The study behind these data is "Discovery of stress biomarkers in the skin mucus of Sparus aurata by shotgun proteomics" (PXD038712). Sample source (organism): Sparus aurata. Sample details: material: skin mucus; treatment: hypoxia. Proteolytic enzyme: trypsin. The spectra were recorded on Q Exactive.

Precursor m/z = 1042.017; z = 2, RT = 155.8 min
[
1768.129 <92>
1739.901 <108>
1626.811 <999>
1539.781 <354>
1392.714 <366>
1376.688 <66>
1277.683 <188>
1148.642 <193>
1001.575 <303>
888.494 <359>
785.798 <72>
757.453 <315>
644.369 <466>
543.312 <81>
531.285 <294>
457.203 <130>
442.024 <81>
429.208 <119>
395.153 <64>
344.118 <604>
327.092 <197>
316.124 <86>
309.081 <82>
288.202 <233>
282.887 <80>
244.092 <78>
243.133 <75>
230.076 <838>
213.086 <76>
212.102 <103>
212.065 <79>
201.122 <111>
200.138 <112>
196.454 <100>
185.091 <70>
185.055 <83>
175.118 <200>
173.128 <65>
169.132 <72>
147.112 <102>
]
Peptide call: DNNISFDEFLMILNELR, fairly confident, 90%
Modified residues: none
Chemical formula: C92H143N23O30S
Calculated monoisotopic mass: 2082.0092 Da
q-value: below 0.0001
Species: Sparus aurata
Observed mass: 2082.019 Da
Residues whose order the peaks leave open: D1-N2, N14-E15
Identified fragments: 175.118 -> y(1); 288.202 -> y(2); 531.285 -> y(4); 644.369 -> y(5); 757.453 -> y(6); 888.494 -> y(7); 1001.575 -> y(8); 1148.642 -> y(9); 1277.683 -> y(10); 1392.714 -> y(11); 1539.781 -> y(12); 1626.811 -> y(13); 1739.901 -> y(14); 230.076 -> b(2); 344.118 -> b(3); 457.203 -> b(4); 212.065 -> b(2)-H2O; 327.092 -> b(3)-NH3; 316.124 -> a(3); 429.208 -> a(4); 173.128 -> internal-IS-CO; 201.122 -> internal-IS; 243.133 -> internal-EL; 244.092 -> internal-NE